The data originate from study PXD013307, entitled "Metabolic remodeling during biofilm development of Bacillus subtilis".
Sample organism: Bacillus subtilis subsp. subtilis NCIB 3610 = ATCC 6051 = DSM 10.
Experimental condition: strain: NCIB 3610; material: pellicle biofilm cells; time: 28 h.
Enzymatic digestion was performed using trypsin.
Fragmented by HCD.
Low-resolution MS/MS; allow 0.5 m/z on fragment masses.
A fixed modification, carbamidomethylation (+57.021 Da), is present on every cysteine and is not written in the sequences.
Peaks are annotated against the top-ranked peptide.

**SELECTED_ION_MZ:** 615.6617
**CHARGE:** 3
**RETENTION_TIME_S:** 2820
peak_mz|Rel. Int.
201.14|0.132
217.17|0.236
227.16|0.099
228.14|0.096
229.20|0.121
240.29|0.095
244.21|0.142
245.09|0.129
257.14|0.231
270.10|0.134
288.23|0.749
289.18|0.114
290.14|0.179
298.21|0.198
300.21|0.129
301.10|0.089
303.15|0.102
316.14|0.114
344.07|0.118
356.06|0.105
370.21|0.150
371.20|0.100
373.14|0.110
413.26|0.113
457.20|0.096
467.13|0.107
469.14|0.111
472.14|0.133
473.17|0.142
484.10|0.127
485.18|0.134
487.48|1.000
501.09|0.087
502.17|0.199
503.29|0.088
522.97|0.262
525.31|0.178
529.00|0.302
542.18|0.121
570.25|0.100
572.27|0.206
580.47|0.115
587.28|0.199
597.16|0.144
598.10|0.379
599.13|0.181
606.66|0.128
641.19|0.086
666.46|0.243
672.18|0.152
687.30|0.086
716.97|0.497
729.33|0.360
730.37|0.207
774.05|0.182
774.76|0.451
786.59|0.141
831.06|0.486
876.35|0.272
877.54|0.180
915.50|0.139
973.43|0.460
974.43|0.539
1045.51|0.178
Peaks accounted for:
  525.31 y4
  529.00 y9(2+)
  666.46 y11(2+) +CD
  716.97 y12(2+) +T
  774.76 y13(2+) +D
  831.06 y14(2+) +I
  298.21 b3 +ALI
  413.26 b4 +D
  973.43 b9
  487.48 b9(2+)
  522.97 b10(2+) +A
Proposed peptide: ALIDTCDLAAYIPPRR (confidence 0.99)
Chemical formula: C81H133N23O24S
Theoretical neutral mass: 1843.9615 Da
Precursor mass error: +1.0 ppm
Source protein: Uncharacterized protein YojN (yojN, O31850)
Protein positions: 261-276
Precursor neutral mass: 1843.963 Da
Residues the ladder does not order: A1-L2, C6-D7, L8-A9, Y11-I12, P13-R16